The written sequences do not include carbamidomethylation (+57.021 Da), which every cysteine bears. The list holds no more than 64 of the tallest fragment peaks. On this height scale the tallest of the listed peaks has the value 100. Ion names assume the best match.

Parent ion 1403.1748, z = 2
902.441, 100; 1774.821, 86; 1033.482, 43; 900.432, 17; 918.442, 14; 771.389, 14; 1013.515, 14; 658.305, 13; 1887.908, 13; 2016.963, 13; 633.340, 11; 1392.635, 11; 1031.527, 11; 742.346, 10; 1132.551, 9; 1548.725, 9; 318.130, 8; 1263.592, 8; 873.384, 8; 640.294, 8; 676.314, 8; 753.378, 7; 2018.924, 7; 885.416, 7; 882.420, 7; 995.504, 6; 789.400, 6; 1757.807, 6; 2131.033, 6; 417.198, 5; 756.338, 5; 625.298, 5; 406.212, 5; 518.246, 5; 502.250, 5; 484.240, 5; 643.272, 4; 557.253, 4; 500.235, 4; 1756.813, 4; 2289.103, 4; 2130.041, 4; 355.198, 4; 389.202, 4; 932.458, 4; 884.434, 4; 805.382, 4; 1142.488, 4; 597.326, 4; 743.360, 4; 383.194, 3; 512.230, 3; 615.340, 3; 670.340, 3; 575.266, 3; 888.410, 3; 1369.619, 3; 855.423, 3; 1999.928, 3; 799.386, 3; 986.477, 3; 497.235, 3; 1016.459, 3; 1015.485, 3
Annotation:
y3 +QMK 406.212
y5 +NI 633.340
y7 +GD 805.382
y8 +P 902.441
y9 +M 1033.482
y10 +V 1132.551
y11 +M 1263.592
y12 +E 1392.635
y14 +GV 1548.725
y16 +PE 1774.821
y17 +L 1887.908
y18 +E 2016.963
y19 +I 2130.041
b3 +TTD 318.130
b4 +V 417.198
b5 +T 518.246
b6 +G 575.266
b7 +T 676.314
b8 +I 789.400
b9 +E 918.442
b10 +L 1031.527
y8-H2O 884.434
y8-NH3 885.416
y9-NH3 1016.459
y16-H2O 1756.813
y16-NH3 1757.807
y18-NH3 1999.928
b5-H2O 500.235
b6-H2O 557.253
b7-H2O 658.305
b8-H2O 771.389
b9-H2O 900.432
b10-H2O 1013.515
a4 389.202
int. PEGV 383.194
int. PGDNI 497.235
int. PEGVE 512.230
int. PGDNIQ 625.298
int. PEGVEM 643.272
y19 iso1 2131.033
Suggested sequence: TTDVTGTIELPEGVEMVMPGDNIQMK
How sure: 99%
Modified residues: none
Monoisotopic mass: 2804.3282 Da
Intensity explained: 81%
Backbone bonds with an ion: 17 of 25

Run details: The sample analysed here came from Photorhabdus laumondii. The study examines how the Hfq-dependent small RNA ArcZ controls specialized metabolite production in entomopathogenic bacteria by base-pairing with the mRNA of the repressor HexA. Label-free proteomics of bacterial cell pellets was used alongside transcriptomics to describe the regulon. Protease: trypsin. Spectra from Q Exactive.